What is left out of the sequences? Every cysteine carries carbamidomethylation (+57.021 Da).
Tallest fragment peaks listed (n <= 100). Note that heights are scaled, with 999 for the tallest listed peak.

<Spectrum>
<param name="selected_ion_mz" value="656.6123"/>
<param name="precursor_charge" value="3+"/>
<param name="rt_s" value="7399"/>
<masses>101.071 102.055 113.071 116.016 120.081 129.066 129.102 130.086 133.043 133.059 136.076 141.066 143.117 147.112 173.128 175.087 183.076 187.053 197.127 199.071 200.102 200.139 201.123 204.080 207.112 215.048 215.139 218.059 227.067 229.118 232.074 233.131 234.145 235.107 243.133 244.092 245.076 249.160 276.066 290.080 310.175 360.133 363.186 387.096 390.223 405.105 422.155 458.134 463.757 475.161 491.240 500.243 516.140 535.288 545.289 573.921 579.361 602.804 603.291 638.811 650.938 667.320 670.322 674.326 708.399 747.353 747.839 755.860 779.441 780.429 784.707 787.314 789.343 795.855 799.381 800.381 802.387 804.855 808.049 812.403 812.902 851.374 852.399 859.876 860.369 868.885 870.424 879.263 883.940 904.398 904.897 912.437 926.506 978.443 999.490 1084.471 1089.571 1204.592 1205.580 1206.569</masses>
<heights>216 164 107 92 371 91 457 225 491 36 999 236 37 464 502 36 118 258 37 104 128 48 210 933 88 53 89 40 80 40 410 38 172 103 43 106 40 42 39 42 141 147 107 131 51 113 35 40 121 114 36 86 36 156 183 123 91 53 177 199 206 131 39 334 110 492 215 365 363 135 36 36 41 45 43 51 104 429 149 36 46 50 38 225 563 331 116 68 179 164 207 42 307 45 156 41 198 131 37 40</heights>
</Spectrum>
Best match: CAQDCEDYFAERLYK, probability 99%
Calculated monoisotopic mass: 1966.8189 Da; Explained intensity: 60%; Protein match: Annexin A13 (ANXA13, P27216); Position in protein: 242-256; Measured neutral mass: 1966.815 Da; Residues whose order the peaks leave open: R12-L13
Annotated peaks: {"101.071": "imm(Q)", "102.055": "imm(E)", "120.081": "imm(F)", "129.102": "y1-H2O+", "130.086": "y1-NH3+", "133.043": "a1+", "136.076": "imm(Y)", "147.112": "y1+", "200.102": "internal AQ", "204.080": "a2+", "227.067": "internal ED-H2O", "232.074": "b2+", "244.092": "internal QD", "245.076": "internal ED", "276.066": "internal DC", "290.080": "internal CE", "310.175": "y2+", "360.133": "b3+", "387.096": "internal DCE-H2O", "390.223": "y6++", "405.105": "internal DCE", "458.134": "b4-NH3+", "463.757": "y7++", "475.161": "b4+", "545.289": "y8++", "579.361": "y4+", "602.804": "y9++", "650.938": "precursor-NH3+++", "667.320": "y10++", "708.399": "y5+", "779.441": "y6+", "795.855": "y12-H2O++", "804.855": "y12++", "859.876": "y13-H2O++", "860.369": "y13-NH3++", "868.885": "y13++", "879.263": "b7+", "904.398": "y14++", "904.897": "y14++ iso1", "926.506": "y7+", "1089.571": "y8+", "1204.592": "y9+"}

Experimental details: Species sampled: Homo sapiens. Conditions of this sample: material: colorectal tissue, microdissected cells (FFPE); clinical group: normal mucosa. Digested with trypsin. How were the ions fragmented? By HCD.